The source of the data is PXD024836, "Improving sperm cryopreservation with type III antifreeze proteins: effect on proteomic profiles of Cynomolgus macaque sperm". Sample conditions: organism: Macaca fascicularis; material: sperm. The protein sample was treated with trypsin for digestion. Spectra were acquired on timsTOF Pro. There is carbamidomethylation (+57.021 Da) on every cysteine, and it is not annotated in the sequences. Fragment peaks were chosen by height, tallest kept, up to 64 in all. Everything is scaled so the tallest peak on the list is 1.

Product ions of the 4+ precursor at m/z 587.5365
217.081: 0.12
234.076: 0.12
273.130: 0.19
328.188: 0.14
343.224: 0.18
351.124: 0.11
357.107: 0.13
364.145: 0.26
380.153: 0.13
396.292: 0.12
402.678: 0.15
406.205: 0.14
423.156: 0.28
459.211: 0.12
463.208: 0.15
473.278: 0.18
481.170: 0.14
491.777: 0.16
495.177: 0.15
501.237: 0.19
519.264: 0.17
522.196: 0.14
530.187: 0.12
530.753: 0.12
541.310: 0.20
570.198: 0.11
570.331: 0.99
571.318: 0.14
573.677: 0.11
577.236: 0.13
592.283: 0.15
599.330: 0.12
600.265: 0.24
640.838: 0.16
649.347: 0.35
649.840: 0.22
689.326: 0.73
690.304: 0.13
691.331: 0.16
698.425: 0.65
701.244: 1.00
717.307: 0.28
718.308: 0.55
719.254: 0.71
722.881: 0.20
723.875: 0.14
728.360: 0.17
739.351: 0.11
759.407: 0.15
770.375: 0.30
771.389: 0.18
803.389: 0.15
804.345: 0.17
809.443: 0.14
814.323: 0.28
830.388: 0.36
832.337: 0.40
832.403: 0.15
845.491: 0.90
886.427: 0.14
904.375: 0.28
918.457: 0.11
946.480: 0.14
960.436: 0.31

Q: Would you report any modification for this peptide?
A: No.

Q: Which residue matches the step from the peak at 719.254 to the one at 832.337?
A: A gap of 113.083 fits leucine or isoleucine (L/I), residue mass 113.084.

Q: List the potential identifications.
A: ESSHYDLAFTDVHFKPGQIR [0.99]

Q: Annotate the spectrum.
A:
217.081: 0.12 b2
234.076: 0.12 ?
273.130: 0.19 ?
328.188: 0.14 y8+++
343.224: 0.18 ?
351.124: 0.11 b6-H2O++
357.107: 0.13 ?
364.145: 0.26 internal FTD
380.153: 0.13 ?
396.292: 0.12 ?
402.678: 0.15 ?
406.205: 0.14 ?
423.156: 0.28 b4-H2O
459.211: 0.12 ?
463.208: 0.15 ?
473.278: 0.18 y4
481.170: 0.14 ?
491.777: 0.16 y8++
495.177: 0.15 ?
501.237: 0.19 ?
519.264: 0.17 ?
522.196: 0.14 ?
530.187: 0.12 ?
530.753: 0.12 ?
541.310: 0.20 y9++
570.198: 0.11 ?
570.331: 0.99 y5
571.318: 0.14 ?
573.677: 0.11 ?
577.236: 0.13 ?
592.283: 0.15 ?
599.330: 0.12 ?
600.265: 0.24 ?
640.838: 0.16 y11-NH3++
649.347: 0.35 y11++
649.840: 0.22 ?
689.326: 0.73 ?
690.304: 0.13 ?
691.331: 0.16 ?
698.425: 0.65 y6
701.244: 1.00 b6-H2O
717.307: 0.28 ?
718.308: 0.55 ?
719.254: 0.71 b6
722.881: 0.20 y12++
723.875: 0.14 ?
728.360: 0.17 ?
739.351: 0.11 ?
759.407: 0.15 ?
770.375: 0.30 ?
771.389: 0.18 ?
803.389: 0.15 ?
804.345: 0.17 a7
809.443: 0.14 ?
814.323: 0.28 b7-H2O
830.388: 0.36 ?
832.337: 0.40 b7
832.403: 0.15 ?
845.491: 0.90 y7
886.427: 0.14 ?
904.375: 0.28 ?
918.457: 0.11 ?
946.480: 0.14 ?
960.436: 0.31 ?

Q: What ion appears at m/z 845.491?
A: m/z 845.491: y7, the last 7 residues (FKPGQIR), charge 1+.

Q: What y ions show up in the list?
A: y4, y5, y6, y7, y8, y9, y11 and y12.